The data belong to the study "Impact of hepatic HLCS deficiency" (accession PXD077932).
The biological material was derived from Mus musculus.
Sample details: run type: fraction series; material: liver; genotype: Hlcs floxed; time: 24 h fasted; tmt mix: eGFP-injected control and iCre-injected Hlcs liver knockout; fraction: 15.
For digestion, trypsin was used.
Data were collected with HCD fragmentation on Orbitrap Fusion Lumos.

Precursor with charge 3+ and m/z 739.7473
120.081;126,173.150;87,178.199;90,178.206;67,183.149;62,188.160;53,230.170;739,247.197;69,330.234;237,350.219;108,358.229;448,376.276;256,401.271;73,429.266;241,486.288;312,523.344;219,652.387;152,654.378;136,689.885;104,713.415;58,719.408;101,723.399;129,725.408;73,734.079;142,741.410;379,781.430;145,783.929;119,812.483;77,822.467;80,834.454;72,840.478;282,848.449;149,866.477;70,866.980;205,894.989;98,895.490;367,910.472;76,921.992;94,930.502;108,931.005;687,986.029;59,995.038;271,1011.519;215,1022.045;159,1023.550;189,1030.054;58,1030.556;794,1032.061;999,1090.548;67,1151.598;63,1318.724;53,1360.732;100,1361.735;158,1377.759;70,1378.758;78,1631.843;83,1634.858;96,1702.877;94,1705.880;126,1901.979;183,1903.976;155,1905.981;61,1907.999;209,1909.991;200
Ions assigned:
376.276 → y1+
523.344 → y2+
652.387 → y3+
781.430 → y4+
910.472 → y5+
1011.519 → y6+
1377.759 → y9+
866.477 → y13++
894.989 → y14++
930.502 → y15++
358.229 → b1+
429.266 → b2+
486.288 → b3+
654.378 → b5+
741.410 → b6+
840.478 → b7+
1360.732 → y9-NH3+
921.992 → y15-NH3++
723.399 → b6-H2O+
822.467 → b7-H2O+
330.234 → a1+
401.271 → a2+
713.415 → a6+
812.483 → a7+
734.079 → prec-NH3+++
120.081 → imm(F)
230.170 → whole tag
1361.735 → y9-NH3+ 13C
1378.758 → y9+ 13C
Peptide call: [TMT6plex]-QAGPASVPLRTEEEFK[TMT6plex]
Assignment confidence: 99%
Mods: a TMT 6/10/11-plex tag on the N-terminus and a TMT 6/10/11-plex tag on K16 | Monoisotopic mass: 2216.2207 Da | Mass error: -0.3 ppm | Bonds covered: 12 of 15 | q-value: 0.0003 | Protein match: Protein disulfide-isomerase A3 (Pdia3, P27773) | Protein positions: 131-146 | Organism: Mus musculus | Neutral mass: 2216.220 Da | Order taken from the database: P4-A5, P8-R10